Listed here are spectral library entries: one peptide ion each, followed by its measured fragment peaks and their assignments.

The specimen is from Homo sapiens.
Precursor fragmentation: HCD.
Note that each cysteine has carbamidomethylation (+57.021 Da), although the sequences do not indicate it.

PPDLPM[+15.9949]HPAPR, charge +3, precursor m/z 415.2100
110.07 41 H immonium
120.08 8
129.10 12
130.09 5
133.08 3
133.09 62
136.08 8
141.10 5
147.11 7
157.13 3
159.11 3
165.10 13
175.12 12 y1
177.11 29
185.09 6
185.16 3
187.14 7
193.10 3
201.12 8
202.11 8
205.11 7
213.09 24
215.14 9
216.12 5
220.63 19 y4++
245.09 6
255.14 8 y2-NH3
272.17 17 y2
283.17 3
289.16 6 y5++
310.14 8 b3
326.17 10 PDL internal
327.20 6
343.21 7 y3
344.97 7
355.07 3
361.53 14
371.19 3
371.23 43
379.21 12 y7-CH4SO++
382.86 9 y10+++
388.69 11
393.88 27 precursor-CH4SO+++
396.27 6
399.22 14
406.75 7
411.21 22 y7++
423.22 12 b4
432.25 3
435.75 7 y8-CH4SO++
440.26 100 y4
467.75 11 y8++
541.79 13 y10-CH4SO++
573.33 12
573.79 15 y10++
575.32 6
577.32 18 y5
603.31 15 b6-CH4SO
618.35 8
667.31 8 b6
686.40 3
740.37 3 b7-CH4SO
757.41 20 y7-CH4SO
821.40 15 y7
Match probability: 0.90

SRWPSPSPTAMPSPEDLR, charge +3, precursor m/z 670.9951
101.07 4
102.06 3 E immonium
104.05 12 M immonium
110.07 10
115.09 3
120.08 12
129.10 15
130.06 10
136.08 11
147.11 4
153.06 3
157.10 9 PS-CO internal
159.09 13 W immonium
170.06 6
171.08 5
171.11 3 PT-CO internal
175.12 8 y1
181.10 11 PT-H2O internal
185.09 14 PS internal
185.16 5
199.11 4 PT internal
201.12 10
252.13 6 PTA-H2O internal
270.14 5 PTA internal
288.20 27 y2
315.17 6 y5++
407.21 12 y7++
430.22 3 b3
442.23 4
489.74 11 b9-H2O++
498.75 4 b9++
511.26 5
516.26 3
525.19 3
525.26 11 b10-H2O++
526.21 3
534.26 10 b10++
580.79 4
614.30 10 b5
629.32 18 y5
686.86 3
716.36 10 y6
755.38 3
770.39 5 a7
780.38 6 b7-H2O
795.40 4 y7-H2O
796.40 4
798.39 20 b7
813.41 100 y7
824.40 3
865.44 3
883.44 3
921.45 3
944.45 11 y8
978.46 3
997.49 4
1015.48 7 y9
1039.53 5 a10
1067.52 17 b10
1116.51 3
1160.58 4
1170.57 7 a11
1171.56 3
1198.57 10 b11
Match probability: 0.99

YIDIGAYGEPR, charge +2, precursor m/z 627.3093
101.07 1
110.07 7
119.05 2
120.08 16
129.10 12
130.09 3
136.08 100 Y immonium
147.11 9
156.08 2
158.09 2 y1-NH3
159.09 1
175.12 14 y1
185.09 1
186.09 2
197.13 2
201.12 12 ID-CO internal
219.15 2
229.12 9 ID internal
247.14 2
249.16 78 a2
252.10 4
255.15 13 y2-NH3
272.17 39 y2
277.15 17 b2
284.16 11
286.14 4 DIG internal
349.15 2 GAYG internal
354.14 2
357.18 2 DIGA internal
377.22 2
392.18 34 b3
413.20 4
429.24 4
449.20 2
458.24 8 y4
466.25 10
467.23 2
477.27 2
503.28 3
539.28 2
579.34 5
595.28 1
621.30 13 y5
625.40 11
640.34 1
692.34 10 y6
694.34 2
726.40 5
738.37 5
741.38 6
749.36 56 y7
805.40 1
840.45 6
851.46 2
862.44 21 y8
869.44 2
911.49 2
951.47 1
969.50 6
977.47 60 y9
1009.51 5
1090.54 2
1143.17 2
1187.45 1
Match probability: 0.99